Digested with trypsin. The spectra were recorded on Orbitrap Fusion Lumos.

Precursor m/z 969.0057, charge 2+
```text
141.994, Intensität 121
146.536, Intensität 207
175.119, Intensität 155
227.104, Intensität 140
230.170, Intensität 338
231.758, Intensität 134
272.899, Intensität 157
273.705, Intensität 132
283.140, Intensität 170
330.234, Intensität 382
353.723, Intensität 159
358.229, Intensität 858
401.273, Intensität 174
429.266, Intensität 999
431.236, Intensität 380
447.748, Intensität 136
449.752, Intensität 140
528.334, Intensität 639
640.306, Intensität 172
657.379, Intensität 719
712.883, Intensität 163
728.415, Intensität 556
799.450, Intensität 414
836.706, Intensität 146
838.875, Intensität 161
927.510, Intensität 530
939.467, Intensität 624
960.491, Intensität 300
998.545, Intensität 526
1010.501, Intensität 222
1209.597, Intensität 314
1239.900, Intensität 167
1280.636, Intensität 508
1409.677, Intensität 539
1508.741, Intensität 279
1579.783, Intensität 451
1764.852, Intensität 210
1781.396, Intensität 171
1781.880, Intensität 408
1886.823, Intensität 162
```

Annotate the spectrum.
y1	175.119
y5	431.236
y10	939.467
y11	1010.501
y13	1209.597
y14	1280.636
y15	1409.677
y16	1508.741
y17	1579.783
b1	358.229
b2	429.266
b3	528.334
b4	657.379
b5	728.415
b6	799.450
b7	927.510
b8	998.545
y7-NH3	640.306
a1	330.234
a2	401.273
p-NH3^2+	960.491
internal-PE	227.104
internal-PGQ	283.140
whole tag	230.170

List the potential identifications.
- [TMT6plex]-QAVEAAQAPGQPEAGAGR (99%)